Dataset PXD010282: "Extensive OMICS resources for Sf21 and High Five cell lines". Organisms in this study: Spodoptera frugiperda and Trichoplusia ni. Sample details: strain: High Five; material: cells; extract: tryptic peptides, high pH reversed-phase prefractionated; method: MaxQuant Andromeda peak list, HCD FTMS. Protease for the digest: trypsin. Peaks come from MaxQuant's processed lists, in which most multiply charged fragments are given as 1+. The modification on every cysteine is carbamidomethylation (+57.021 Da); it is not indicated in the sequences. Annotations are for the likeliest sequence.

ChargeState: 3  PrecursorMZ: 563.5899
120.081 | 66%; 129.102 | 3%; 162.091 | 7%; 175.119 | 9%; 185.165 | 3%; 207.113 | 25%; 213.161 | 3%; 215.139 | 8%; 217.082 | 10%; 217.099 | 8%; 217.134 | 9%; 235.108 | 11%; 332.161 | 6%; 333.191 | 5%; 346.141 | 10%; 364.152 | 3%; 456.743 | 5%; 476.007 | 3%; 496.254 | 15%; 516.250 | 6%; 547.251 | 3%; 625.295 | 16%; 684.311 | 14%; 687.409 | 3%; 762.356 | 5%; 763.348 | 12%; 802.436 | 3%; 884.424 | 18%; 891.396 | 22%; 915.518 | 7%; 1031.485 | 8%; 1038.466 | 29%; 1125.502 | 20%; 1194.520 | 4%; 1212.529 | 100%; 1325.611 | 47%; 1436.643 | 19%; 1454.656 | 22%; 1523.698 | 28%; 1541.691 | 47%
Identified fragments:
| m/z | ion |
|---|---|
| 175.119 | y1 |
| 333.191 | y3 |
| 496.254 | y4 |
| 625.295 | y5 |
| 762.356 | y6 |
| 891.396 | y7 |
| 1038.466 | y8 |
| 1125.502 | y9 |
| 1212.529 | y10 |
| 1325.611 | y11 |
| 1454.656 | y12 |
| 1541.691 | y13 |
| 235.108 | b2 |
| 364.152 | b3 |
| 1194.520 | y10-H2O |
| 1436.643 | y12-H2O |
| 217.099 | b2-H2O |
| 346.141 | b3-H2O |
| 207.113 | a2 |
| 217.082 | int(SE) |
| 120.081 | imm. F |
Proposed sequence: FSELSSFEHEYGTR (0.99)
Modified residues: none
Explained intensity: 77%
Protein's organism: Trichoplusia ni
Observed mass: 1687.748 Da
Residues the ladder does not order: G12-T13